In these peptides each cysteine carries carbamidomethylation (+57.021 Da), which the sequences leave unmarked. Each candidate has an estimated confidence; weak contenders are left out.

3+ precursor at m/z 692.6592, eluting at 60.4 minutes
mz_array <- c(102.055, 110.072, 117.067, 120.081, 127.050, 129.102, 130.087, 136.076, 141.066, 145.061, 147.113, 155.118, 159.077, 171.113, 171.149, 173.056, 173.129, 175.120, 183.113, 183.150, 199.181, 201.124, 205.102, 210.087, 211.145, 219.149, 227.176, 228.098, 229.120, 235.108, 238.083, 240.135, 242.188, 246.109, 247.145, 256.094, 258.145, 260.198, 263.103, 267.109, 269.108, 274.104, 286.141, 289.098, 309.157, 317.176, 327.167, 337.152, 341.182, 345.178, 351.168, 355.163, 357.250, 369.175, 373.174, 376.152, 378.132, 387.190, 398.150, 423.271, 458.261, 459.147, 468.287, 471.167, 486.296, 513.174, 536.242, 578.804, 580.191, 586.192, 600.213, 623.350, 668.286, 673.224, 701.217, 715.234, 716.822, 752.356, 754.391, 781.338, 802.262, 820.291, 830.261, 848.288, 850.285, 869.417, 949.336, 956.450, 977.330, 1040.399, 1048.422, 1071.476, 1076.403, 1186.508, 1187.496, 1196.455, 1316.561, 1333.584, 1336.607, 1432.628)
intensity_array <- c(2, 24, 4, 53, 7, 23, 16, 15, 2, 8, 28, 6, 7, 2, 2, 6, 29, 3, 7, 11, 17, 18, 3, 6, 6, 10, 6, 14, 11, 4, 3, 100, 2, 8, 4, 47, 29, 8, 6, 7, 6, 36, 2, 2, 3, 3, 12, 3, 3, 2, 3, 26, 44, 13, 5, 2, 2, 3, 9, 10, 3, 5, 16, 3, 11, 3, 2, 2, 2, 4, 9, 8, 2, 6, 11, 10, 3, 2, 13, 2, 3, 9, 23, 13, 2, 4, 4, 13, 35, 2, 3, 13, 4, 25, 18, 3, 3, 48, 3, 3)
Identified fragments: 102.055: immonium E | 110.072: immonium H | 117.067: a2 | 120.081: immonium F | 127.050: b2-18 | 129.102: y1-18 | 130.087: y1-17 | 141.066: internal-GT-18 | 145.061: b2 | 147.113: y1 | 159.077: internal-GT | 173.056: internal-DG | 173.129: internal-SL-28 | 183.113: internal-SL-18 | 183.150: internal-PL-28 | 199.181: internal-LL-28 | 201.124: internal-SL | 211.145: internal-PL | 219.149: internal-VF-28 | 227.176: internal-LL | 229.120: internal-LD | 235.108: internal-FD-28 | 240.135: b3-18 | 242.188: y2-18 | 247.145: internal-VF | 256.094: internal-DGT-18 | 258.145: b3 | 260.198: y2 | 263.103: internal-FD | 267.109: internal-HE | 269.108: internal-MH | 274.104: internal-DGT | 286.141: internal-LDG | 357.250: y3 | 373.174: internal-DGTV | 378.132: internal-FDD | 387.190: internal-LDGT | 398.150: internal-MHE | 468.287: y4-18 | 471.167: internal-SDMH | 486.296: y4 | 513.174: internal-DMHE | 536.242: y9(2+) | 623.350: y5 | 716.822: y12(2+) | 754.391: y6 | 869.417: y7 | 956.450: y8 | 1071.476: y9 | 1186.508: y10 | 1316.561: y11-17 | 1333.584: y11 | 1432.628: y12
Sequences that fit:
* GSLLDGTVFDDSDMHEPLK (prob. 0.99)
Modifications: none | Formula: C89H138N22O33S | Calculated mass: 2074.9517 Da | Error: +1.9 ppm | Explained intensity: 70% | Backbone bonds with an ion: 14 of 18 | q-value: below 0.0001 | Protein match: peptidylprolyl isomerase (HMPREF9195_00363, A0AA87TFK2) | Position in protein: 278-296 | Precursor neutral mass: 2074.956 Da | Order taken from the database: G1-S2, L4-T7

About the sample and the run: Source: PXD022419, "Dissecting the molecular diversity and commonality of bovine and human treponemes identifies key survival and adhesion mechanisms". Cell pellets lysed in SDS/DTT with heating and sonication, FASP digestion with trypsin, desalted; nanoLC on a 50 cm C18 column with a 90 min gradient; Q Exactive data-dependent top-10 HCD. Protease: trypsin. Instrument used: Q Exactive.